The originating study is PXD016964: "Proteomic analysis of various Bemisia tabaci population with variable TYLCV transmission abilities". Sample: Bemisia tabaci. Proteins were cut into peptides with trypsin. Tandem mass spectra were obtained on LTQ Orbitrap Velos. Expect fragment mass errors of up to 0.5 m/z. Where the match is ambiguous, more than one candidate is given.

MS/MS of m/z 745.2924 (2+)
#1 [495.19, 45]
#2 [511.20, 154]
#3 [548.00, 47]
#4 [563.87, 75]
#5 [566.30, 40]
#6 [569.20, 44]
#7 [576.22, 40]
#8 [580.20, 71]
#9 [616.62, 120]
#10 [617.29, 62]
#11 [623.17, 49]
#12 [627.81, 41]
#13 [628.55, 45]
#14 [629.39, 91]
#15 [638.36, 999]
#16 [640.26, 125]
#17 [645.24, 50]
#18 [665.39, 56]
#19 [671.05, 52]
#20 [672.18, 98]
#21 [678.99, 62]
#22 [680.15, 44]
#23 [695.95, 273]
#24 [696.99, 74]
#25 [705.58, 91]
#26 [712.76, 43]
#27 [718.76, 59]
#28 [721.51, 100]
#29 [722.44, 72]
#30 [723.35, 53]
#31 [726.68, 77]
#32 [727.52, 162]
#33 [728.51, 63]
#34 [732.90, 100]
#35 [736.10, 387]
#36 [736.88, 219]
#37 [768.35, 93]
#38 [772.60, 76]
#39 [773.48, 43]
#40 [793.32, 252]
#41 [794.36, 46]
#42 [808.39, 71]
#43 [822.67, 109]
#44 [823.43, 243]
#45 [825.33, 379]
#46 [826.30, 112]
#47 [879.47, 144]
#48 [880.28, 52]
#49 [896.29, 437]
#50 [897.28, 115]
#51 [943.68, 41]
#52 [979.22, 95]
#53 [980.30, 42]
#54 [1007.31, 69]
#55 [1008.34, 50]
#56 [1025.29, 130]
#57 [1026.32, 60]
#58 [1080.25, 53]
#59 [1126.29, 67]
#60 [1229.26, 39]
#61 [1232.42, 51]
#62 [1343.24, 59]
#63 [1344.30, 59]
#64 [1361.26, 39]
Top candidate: VDC[+45.9877]TEAGKETC[+45.9877]NK
Confidence: 0.99
Calculated monoisotopic mass: 1488.5717 Da
Error: -1.0 ppm
Matched intensity: 55%
Bond coverage: 11 of 12
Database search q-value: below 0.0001
Source protein: Protein disulfide-isomerase (BEMITA_LOCUS10188, A0A9P0F4F9)
Residues: 78-90
Taxon: Bemisia tabaci
Precursor neutral mass: 1488.570 Da
Peak labels:
511.20 y4
640.26 y5
768.35 y6
825.33 y7
896.29 y8
1025.29 y9
563.87 y10 2+
638.36 y11 2+
695.95 y12 2+
979.22 b9
1229.26 b11
672.18 b12 2+
623.17 y5-NH3
808.39 y7-NH3
1007.31 y9-H2O
629.39 y11-H2O 2+
576.22 b5-H2O
736.10 precursor-H2O 2+
826.30 y7 isotope
897.28 y8 isotope
980.30 b9 isotope
1026.32 y9 isotope